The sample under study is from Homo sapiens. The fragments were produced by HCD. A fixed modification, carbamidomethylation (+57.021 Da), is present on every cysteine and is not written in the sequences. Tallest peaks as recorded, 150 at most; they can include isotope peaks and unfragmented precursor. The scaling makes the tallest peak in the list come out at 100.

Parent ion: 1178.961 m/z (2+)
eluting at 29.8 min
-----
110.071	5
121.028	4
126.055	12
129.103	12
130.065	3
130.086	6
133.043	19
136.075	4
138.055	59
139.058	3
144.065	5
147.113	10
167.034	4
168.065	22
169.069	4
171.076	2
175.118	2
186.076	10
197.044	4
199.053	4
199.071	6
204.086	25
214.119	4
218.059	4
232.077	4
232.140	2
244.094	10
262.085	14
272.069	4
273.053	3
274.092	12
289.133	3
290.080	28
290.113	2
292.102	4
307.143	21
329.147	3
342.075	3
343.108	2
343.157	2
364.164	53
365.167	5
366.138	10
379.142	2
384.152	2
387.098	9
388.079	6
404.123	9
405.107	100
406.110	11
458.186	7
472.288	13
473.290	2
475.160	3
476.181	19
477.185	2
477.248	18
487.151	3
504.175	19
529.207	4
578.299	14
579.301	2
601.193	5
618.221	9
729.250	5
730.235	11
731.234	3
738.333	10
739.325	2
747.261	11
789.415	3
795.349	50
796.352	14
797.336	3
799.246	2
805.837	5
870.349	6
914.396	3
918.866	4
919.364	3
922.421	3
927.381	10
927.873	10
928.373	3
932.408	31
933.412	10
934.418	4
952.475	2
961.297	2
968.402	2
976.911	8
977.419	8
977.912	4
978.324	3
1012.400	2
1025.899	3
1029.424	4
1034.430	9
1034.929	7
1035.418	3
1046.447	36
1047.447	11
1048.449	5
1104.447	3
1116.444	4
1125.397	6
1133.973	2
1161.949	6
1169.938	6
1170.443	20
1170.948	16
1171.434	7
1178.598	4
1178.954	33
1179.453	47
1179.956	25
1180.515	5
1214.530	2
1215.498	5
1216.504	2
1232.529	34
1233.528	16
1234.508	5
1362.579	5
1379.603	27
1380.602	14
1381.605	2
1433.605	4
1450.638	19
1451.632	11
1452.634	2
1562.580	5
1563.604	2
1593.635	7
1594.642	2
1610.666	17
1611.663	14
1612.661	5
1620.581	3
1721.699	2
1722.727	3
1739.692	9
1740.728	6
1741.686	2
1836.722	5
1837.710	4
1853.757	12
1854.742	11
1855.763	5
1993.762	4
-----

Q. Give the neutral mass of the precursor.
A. M = (m/z − 1.00728) × 2 = 2355.907 Da.

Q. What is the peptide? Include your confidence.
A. CEDVNECAFWNHGCTLGCK
P(correct): 0.99

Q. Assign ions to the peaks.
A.
| m/z | ion |
|---|---|
| 405.107 | b3 |
| 364.164 | y3 |
| 795.349 | y7 |
| 1046.447 | y9 |
| 1232.529 | y10 |
| 932.408 | y8 |
| 290.080 | b2 |
| 1379.603 | y11 |
| 307.143 | y2 |
| 1170.443 | precursor-NH3^2+ |
| 504.175 | b4 |
| 476.181 | a4 |
| 133.043 | a1 |
| 1450.638 | y12 |
| 477.248 | y4 |
| 1610.666 | y13 |
| 1170.948 | precursor-NH3^2+ isotope |
| 1233.528 | y10 isotope |
| 578.299 | y5 |
| 1380.602 | y11 isotope |
| 1611.663 | y13 isotope |
| 796.352 | y7 isotope |
| 262.085 | a2 |
| 129.103 | y1-H2O |
| 1853.757 | y15 |
| 1451.632 | y12 isotope |
| 747.261 | b6 |
| 730.235 | b6-NH3 |
| 1047.447 | y9 isotope |
| 406.110 | b3 isotope |
| 927.381 | y15^2+ |
| 738.333 | y6 |
| 244.094 | internal-NE |
| 933.412 | y8 isotope |
| 147.113 | y1 |
| 1034.430 | y17^2+ |
| 387.098 | b3-H2O |
| 404.123 | internal-NEC |
| 618.221 | b5 |
| 1739.692 | y14 |
| 977.419 | y16^2+ isotope |
| 976.911 | y16^2+ |
| 1034.929 | y17^2+ isotope |
| 458.186 | internal-EDVN |
| 1593.635 | y13-NH3 |
| 1125.397 | b9 |
| 130.086 | y1-NH3 |
| 870.349 | y14^2+ |
| 1562.580 | b12 |
| 110.071 | imm(H) |
| 1836.722 | y15-NH3 |
| 1612.661 | y13 2nd isotope |
| 601.193 | b5-NH3 |
| 1362.579 | y11-NH3 |
| 1048.449 | y9 2nd isotope |
| 1215.498 | y10-NH3 |
| 729.250 | b6-H2O |
| 805.837 | y13^2+ |
| 365.167 | y3 isotope |
| 1029.424 | y9-NH3 |
| 218.059 | internal-GC |
| 272.069 | b2-H2O |
| 1433.605 | y12-NH3 |
| 232.077 | internal-CA |
| 918.866 | y15-NH3^2+ |
| 977.912 | y16^2+ 2nd isotope |
| 1993.762 | b16 |
| 934.418 | y8 2nd isotope |
| 214.119 | internal-VN |
| 1837.710 | y15-NH3 isotope |
| 914.396 | y8-H2O |
| 978.324 | b8 |
| 731.234 | b6-NH3 isotope |
| 919.364 | y15-NH3^2+ isotope |
| 475.160 | internal-NECA |
| 289.133 | y2-H2O |
| 1025.899 | b17^2+ |
| 329.147 | internal-DVN |
| 290.113 | y2-NH3 |
| 961.297 | b8-NH3 |
| 579.301 | y5 isotope |
| 1594.642 | y13-NH3 isotope |
| 1452.634 | y12 2nd isotope |
| 477.185 | a4 isotope |
| 1381.605 | y11 2nd isotope |
| 1721.699 | y14-H2O |
| 379.142 | internal-CAF |
| 1214.530 | y10-H2O |
| 1216.504 | y10-NH3 isotope |
| 968.402 | y16-NH3^2+ |

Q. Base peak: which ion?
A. The peak at m/z 405.107 is the ion b3, which here means the first 3 residues (CED), charge 1+.

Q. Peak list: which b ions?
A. b2, b3, b4, b5, b6, b8, b9, b12, b16 and b17.